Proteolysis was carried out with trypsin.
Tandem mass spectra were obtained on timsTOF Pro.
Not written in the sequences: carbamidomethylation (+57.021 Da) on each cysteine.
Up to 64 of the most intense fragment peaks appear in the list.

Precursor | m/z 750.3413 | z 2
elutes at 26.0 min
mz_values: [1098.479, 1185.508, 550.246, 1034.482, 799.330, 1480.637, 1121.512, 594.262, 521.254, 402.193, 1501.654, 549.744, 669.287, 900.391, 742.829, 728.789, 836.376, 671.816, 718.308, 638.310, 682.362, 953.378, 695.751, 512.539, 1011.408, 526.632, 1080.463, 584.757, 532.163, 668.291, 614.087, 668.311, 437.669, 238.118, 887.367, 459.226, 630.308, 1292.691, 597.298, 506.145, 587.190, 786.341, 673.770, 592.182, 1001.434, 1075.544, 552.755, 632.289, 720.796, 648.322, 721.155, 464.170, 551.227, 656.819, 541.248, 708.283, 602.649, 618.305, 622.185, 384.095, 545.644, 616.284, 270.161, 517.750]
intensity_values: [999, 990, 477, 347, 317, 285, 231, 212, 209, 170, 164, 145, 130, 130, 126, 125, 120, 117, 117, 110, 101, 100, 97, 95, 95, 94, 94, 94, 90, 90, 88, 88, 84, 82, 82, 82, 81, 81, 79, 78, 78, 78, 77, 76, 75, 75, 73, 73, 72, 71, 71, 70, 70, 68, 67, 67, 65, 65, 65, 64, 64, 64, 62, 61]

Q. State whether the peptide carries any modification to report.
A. Yes, modified as follows: oxidation on M9.

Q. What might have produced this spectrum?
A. NSLSPTTMM[+15.9949]SEGTK
How sure: 95%
Not ruled out: n/a

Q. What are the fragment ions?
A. 521.254 [y5], 668.291 [y6 +M[+15.9949]], 799.330 [y7 +M], 900.391 [y8 +T], 1001.434 [y9 +T], 1098.479 [y10 +P], 549.744 [y10^2], 1185.508 [y11 +S], 402.193 [b4], 836.376 [y8-64], 1034.482 [y10-64], 1080.463 [y10-18], 1121.512 [y11-64]

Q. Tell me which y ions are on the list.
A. y5, y6, y7, y8, y9, y10 and y11.

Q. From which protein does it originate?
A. Biliverdin reductase B (blvrb, A0A8C9XM92, Sander lucioperca), residues 80 to 93.